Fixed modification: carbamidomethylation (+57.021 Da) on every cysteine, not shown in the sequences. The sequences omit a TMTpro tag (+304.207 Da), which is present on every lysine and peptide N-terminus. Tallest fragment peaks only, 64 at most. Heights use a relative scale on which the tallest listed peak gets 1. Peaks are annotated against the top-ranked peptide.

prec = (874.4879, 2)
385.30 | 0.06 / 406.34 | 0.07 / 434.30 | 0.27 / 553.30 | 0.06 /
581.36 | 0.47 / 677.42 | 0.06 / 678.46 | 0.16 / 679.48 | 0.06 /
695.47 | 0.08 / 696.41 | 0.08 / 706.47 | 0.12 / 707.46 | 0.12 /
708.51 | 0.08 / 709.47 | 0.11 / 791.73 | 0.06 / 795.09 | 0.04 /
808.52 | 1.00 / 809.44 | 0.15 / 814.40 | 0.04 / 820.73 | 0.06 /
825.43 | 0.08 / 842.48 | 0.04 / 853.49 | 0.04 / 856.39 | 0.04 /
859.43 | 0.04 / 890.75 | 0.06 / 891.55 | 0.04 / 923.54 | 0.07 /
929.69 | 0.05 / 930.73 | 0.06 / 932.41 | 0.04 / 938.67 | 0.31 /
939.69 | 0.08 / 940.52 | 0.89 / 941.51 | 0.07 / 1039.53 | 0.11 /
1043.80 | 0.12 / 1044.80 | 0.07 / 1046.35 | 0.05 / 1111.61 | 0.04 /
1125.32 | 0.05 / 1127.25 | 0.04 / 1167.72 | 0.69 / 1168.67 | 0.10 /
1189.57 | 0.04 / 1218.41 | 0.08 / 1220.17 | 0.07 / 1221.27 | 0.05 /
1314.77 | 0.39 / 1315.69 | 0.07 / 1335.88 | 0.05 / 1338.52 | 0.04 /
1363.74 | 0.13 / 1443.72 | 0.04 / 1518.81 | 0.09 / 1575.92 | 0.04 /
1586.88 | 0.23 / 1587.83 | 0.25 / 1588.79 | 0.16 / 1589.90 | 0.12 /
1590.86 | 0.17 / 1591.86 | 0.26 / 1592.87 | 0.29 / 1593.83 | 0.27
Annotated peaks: {"y(3) +PLR": 385.30, "y(6) +QPV": 709.47, "y(7) +V": 808.52, "y(8) +D": 923.54, "y(10) +PF": 1167.72, "y(11) +F": 1314.77, "b(1) +E": 434.30, "b(3) +FP": 678.46, "b(4) +F": 825.43, "b(5) +D": 940.52, "b(6) +V": 1039.53, "b(9) +QPV": 1363.74, "b(10)-NH3": 1443.72, "a(1)": 406.34, "a(2)": 553.30, "b(2) or y(5)": 581.36, "b(3) isotope": 679.48, "y(7) isotope": 809.44, "b(5) isotope": 941.51, "y(10) isotope": 1168.67, "y(11) isotope": 1315.69}
Assignment: EFPFDVQPVPLR, probability 99%
Elemental formula: C77[13C]7H127N17[15N]2O21 | Calculated monoisotopic mass: 1746.9629 Da | Explained intensity: 55% | Bonds covered: 7 of 11

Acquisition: The sample originates from Homo sapiens. Conditions of this sample: strain: HEK293T; material: cell lysate, soluble fraction after heating; treatment: thermal gradient 42-62 °C (PISA); fraction: 3. Protease used: trypsin. Recorded with CID fragmentation (instrument: Orbitrap Eclipse). Fragment tolerance: 0.5 m/z.